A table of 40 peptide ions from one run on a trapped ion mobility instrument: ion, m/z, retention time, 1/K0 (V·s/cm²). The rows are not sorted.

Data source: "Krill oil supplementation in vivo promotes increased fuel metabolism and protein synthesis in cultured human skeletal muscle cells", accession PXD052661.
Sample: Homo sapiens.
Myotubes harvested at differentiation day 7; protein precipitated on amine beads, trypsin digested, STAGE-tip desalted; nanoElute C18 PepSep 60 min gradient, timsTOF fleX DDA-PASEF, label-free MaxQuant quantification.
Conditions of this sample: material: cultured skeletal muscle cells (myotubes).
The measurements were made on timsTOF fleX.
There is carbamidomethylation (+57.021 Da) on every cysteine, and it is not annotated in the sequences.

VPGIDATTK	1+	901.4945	13.0	1.267
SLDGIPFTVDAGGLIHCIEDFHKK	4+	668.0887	48.9	0.875
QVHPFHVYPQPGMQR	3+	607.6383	17.1	0.872
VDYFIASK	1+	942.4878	21.5	1.275
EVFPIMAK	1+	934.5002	27.7	1.270
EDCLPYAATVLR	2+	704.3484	32.3	0.929
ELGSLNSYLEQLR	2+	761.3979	40.9	0.972
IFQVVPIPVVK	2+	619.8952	43.2	0.873
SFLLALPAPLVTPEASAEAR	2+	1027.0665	54.8	1.071
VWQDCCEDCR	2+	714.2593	10.7	0.890
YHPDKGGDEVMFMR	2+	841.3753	17.5	0.961
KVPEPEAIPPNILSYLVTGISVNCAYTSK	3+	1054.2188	57.4	1.003
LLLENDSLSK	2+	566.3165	23.8	0.860
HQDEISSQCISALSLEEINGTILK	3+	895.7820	44.5	0.920
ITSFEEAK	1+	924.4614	11.7	1.272
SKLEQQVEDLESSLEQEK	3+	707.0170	35.1	0.863
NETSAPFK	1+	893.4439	10.1	1.261
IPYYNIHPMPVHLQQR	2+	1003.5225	26.4	1.097
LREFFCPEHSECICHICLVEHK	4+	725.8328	26.1	0.886
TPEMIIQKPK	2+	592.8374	14.6	0.873
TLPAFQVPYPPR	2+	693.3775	36.5	0.929
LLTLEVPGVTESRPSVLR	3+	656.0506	38.0	0.910
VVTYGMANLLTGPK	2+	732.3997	35.5	0.953
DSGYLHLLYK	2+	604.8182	29.6	0.863
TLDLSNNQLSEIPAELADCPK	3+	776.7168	43.6	0.948
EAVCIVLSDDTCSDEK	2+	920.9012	27.1	1.035
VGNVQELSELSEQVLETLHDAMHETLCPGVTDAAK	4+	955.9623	62.2	0.983
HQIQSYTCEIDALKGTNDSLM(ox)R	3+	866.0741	25.2	1.009
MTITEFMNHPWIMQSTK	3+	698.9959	44.8	0.891
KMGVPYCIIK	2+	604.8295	22.6	0.882
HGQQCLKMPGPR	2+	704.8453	9.9	0.917
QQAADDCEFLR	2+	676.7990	18.3	0.888
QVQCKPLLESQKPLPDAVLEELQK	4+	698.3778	36.8	0.911
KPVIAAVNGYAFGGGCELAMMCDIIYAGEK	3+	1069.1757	53.8	0.984
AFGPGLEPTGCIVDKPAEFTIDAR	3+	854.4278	38.2	0.951
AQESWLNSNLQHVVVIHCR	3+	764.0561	30.6	0.925
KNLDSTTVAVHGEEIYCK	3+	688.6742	17.2	0.888
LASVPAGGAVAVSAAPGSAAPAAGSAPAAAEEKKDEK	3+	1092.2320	22.4	1.078
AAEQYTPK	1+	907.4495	7.7	1.268
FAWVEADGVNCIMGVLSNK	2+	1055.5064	54.2	1.114